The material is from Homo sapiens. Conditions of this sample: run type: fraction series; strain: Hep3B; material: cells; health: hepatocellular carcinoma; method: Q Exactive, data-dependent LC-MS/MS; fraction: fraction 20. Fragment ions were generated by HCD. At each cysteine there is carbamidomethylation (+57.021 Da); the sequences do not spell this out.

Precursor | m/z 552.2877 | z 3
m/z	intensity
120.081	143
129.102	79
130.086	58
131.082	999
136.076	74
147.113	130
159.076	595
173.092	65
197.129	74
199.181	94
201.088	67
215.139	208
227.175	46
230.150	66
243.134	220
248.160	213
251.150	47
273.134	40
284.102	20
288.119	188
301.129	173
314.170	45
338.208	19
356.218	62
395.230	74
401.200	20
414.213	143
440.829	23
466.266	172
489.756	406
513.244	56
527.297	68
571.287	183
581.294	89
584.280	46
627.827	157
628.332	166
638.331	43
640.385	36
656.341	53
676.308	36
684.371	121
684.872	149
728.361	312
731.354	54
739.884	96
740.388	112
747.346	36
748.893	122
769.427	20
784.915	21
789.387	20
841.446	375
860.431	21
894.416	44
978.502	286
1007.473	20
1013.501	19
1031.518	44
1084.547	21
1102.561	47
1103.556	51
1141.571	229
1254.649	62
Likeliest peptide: SAEIIYHLFDAFTK
Confidence in the match: confident
Runners-up: n/a
Error: +0.6 ppm
Explained intensity: 90%
Backbone bonds with an ion: 12 of 13
From protein: Eukaryotic translation initiation factor 5B (EIF5B, O60841)
Peak labels: immonium F 120.081; y1-H2O 129.102; y1-NH3 130.086; a2 131.082; immonium Y 136.076; y1 147.113; b2 159.076; internal AE-CO 173.092; internal II-CO 199.181; internal AE 201.088; internal EI-CO 215.139; internal II 227.175; y2-H2O 230.150; internal EI 243.134; y2 248.160; internal HL 251.150; internal YH-CO 273.134; b3 288.119; internal YH 301.129; internal AEI 314.170; internal EII-H2O 338.208; internal EII 356.218; y3 395.230; b4 401.200; internal IYH 414.213; y4 466.266; y8++ 489.756; internal HLFD 513.244; internal IIYH 527.297; y9++ 571.287; y5 581.294; y10++ 627.827; y10++ isotope 628.332; y11++ 684.371; y11++ isotope 684.872; y6 728.361; y12-H2O++ 739.884; y12-H2O++ isotope 740.388; y12++ 748.893; y7 841.446; y8 978.502; y9 1141.571; y10 1254.649